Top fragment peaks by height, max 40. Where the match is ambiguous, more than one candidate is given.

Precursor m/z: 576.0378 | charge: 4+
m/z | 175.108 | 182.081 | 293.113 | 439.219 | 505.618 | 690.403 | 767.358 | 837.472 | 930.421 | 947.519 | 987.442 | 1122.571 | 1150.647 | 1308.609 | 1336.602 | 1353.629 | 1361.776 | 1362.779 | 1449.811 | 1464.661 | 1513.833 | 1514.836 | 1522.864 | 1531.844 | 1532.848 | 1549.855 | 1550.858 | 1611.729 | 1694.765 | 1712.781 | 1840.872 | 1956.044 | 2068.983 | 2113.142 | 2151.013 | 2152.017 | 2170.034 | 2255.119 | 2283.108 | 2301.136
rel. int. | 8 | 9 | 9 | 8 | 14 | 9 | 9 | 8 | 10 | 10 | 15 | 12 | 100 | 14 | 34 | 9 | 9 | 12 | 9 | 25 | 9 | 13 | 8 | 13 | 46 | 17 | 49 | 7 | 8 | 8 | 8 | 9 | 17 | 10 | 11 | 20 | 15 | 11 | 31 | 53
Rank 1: DDDHGVKFREHQFTKIDTI
Certainty: 0.90
Not ruled out: none
Calculated mass: 2300.1186 Da
Intensity explained: 35%
From protein: Ephrin type-A receptor 3 (EPHA3, P29320)
Protein positions: 128-146
Observed mass: 2300.122 Da
Marked peaks:
690.403 y6
837.472 y7
947.519 y8-H2O
1308.609 a11
1336.602 b11
1464.661 b12
1611.729 b13
1694.765 b14-H2O
1712.781 b14
1840.872 b15
1956.044 y16
2068.983 b17
2152.017 b18-H2O
2170.034 b18
2301.136 precursor
Looks chimeric with: YGYDNVKEY, charge 2, m/z 575.76; its peaks: y1 182.081, y3 439.219, y6 767.358, y7 930.421, y8 987.442

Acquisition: Organisms in this study: Homo sapiens and Human immunodeficiency virus 1. Conditions of this sample: strain: CD4.221-C*12:02; material: B lymphoblastoid cells; treatment: HIV-1 NL4-3 PolV472A infection; genotype: virus Pol V472A mutant; time: 3 days post infection; extract: HLA class I peptides (W6/32 immunoprecipitation); fraction: odd fraction pool. The peptides were measured without protease digestion. Instrument of acquisition: Q Exactive HF.